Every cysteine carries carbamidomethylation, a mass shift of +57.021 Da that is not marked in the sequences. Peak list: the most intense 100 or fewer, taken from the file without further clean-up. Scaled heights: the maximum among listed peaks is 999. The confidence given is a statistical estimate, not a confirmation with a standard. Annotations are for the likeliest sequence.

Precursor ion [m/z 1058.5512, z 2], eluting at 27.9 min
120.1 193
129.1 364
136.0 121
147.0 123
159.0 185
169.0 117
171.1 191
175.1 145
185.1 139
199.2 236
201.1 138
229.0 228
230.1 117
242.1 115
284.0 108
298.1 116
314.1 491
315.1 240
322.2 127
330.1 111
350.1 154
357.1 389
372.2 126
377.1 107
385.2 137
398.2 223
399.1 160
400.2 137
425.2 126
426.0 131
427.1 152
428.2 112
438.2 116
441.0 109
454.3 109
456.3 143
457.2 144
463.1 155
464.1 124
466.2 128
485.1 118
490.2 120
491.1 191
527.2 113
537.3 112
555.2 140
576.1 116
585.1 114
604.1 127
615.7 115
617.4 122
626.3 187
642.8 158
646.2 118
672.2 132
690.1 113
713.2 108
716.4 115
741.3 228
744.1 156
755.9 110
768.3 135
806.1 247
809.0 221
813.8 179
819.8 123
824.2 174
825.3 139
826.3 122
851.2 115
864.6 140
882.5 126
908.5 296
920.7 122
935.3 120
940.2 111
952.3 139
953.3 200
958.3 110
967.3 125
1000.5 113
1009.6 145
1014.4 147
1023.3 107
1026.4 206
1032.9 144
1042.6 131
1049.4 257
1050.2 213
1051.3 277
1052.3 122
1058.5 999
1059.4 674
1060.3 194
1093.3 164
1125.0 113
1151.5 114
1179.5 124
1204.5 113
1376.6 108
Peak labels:
| m/z | ion |
|---|---|
| 147.0 | y1+ |
| 377.1 | y3+ |
| 491.1 | y4+ |
| 604.1 | y5+ |
| 824.2 | y7+ |
| 952.3 | y8+ |
| 1051.3 | y9+ |
| 199.2 | b2+ |
| 314.1 | b3+ |
| 427.1 | b4+ |
| 555.2 | b5+ |
| 626.3 | b6+ |
| 741.3 | b7+ |
| 129.1 | y1-H2O+ |
| 935.3 | y8-NH3+ |
| 537.3 | b5-H2O+ |
| 171.1 | a2+ |
| 527.2 | a5+ |
| 713.2 | a7+ |
| 1049.4 | prec-H2O++ |
| 136.0 | imm(Y) |
| 1052.3 | y9+ iso1 |
Best hit: VVDLQADPQVVQGYLNETK
Confidence: very strong
Formula: C93H150N24O32
Calculated mass: 2115.0848 Da
Mass error: +1.4 ppm
Matched intensity: 24%
Bonds covered: 13 of 18
Stretches of unproven order: P8-V10, G13-Y14, E17-T18

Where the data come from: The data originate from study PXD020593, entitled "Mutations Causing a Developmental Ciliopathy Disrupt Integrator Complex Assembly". Species listed for the study: Drosophila melanogaster and Homo sapiens. Nuclear extracts, anti-FLAG agarose immunoprecipitation, S-Trap digestion with trypsin; nanoLC-MS/MS on C18 PepMap column, Orbitrap Fusion, positive mode top-speed DDA with ion-trap CID MS/MS, label free. The sample: strain: S2. The sample was digested using trypsin. Run on Orbitrap Fusion. Fragments were measured at unit resolution, so match them within 0.5 m/z.